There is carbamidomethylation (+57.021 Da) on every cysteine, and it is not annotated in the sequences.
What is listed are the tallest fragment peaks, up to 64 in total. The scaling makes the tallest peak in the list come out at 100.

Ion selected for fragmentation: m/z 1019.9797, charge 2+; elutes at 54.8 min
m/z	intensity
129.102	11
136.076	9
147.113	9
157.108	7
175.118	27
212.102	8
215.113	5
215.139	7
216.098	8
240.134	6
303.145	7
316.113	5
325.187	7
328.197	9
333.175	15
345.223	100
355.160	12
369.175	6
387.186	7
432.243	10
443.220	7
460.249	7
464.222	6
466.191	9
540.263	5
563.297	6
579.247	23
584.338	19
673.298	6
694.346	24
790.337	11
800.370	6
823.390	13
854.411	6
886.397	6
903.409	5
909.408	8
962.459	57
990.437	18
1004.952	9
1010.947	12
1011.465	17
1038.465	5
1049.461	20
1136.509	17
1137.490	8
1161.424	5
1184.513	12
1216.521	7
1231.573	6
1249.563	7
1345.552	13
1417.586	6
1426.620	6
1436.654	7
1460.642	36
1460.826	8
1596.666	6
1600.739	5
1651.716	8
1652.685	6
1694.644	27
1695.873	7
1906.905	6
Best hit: DSGYRPNLSPEEAYDLGR, 0.99
PTMs: none
Molecular formula: C87H131N25O32
Calculated monoisotopic mass: 2037.9392 Da
Precursor error: +2.8 ppm
Cleavages seen: 9 of 17
Protein match: Proteasome subunit beta type-8 (PSMB8, P28062)
Protein positions: 212-229
Organism: Homo sapiens
Residues whose order the peaks leave open: S2-R5, P6-N7, S9-E11, A13-Y14, L16-G17
Fragment annotation: 136.076 [imm Y], 157.108 [y1-18], 175.118 [y1], 212.102 [PN internal], 215.113 [y2-17], 325.187 [PNL internal], 328.197 [y3-17], 345.223 [y3], 443.220 [y4-17], 460.249 [y4], 464.222 [SGYR internal], 579.247 [b5], 673.298 [b12^2], 694.346 [y6], 790.337 [b7], 823.390 [y7], 886.397 [b8-17], 962.459 [y17^2], 1011.465 [parent-17^2], 1136.509 [y10], 1231.573 [y11-18], 1906.905 [y17-17]

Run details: Sample source (organism): Homo sapiens. Sample conditions: clinical group: histologically normal; time: adult; material: CD8+ T cells; extract: basic reversed-phase peptide fractionation; method: basic reversed-phase fractionation, LTQ Orbitrap Elite; fraction: 27. Fragmentation = HCD.